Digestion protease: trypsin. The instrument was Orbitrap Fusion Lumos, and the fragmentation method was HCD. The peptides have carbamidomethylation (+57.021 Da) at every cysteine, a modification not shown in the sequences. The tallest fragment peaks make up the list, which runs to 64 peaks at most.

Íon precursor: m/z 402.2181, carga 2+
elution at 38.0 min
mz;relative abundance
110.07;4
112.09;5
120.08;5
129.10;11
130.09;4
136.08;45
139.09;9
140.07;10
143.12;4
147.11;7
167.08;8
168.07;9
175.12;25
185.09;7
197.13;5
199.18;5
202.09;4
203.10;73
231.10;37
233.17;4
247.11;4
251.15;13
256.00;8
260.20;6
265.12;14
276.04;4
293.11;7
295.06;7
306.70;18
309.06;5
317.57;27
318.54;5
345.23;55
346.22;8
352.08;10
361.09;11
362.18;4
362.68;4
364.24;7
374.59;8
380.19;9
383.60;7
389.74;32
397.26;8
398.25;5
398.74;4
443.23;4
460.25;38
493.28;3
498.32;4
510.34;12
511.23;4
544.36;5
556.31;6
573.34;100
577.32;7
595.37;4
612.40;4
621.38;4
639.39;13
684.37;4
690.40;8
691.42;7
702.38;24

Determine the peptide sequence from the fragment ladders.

Precursor m/z = 402.2181, charge = 2+, neutral mass = 802.422 Da.

y ladder, starting at 19.018 for water plus a proton, read from the C-terminus:
y1 175.12: +156.10 = R
y3 345.23: +170.11 = a gap consistent with A + V, or G + L/I
y4 460.25: +115.02 = D
y5 573.34: +113.09 = L/I
y6 702.38: +129.04 = E
MH+ exceeds the last y ion by 101.05, corresponding to T

So far the sequence reads TELD<170.11>R, with masses in place of the unread parts. Each L may be isoleucine.

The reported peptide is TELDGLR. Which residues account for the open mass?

170.11 = GL (calculated 170.106)
Its calculated mass is 802.418 Da, and the precursor gives 802.422.

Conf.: confident, 98%
Fragment annotation:
175.12: y1+
345.23: y3+
460.25: y4+
573.34: y5+
702.38: y6+
231.10: b2+
443.23: y4-NH3+
556.31: y5-NH3+
684.37: y6-H2O+
203.10: a2+
112.09: imm(R-NH3)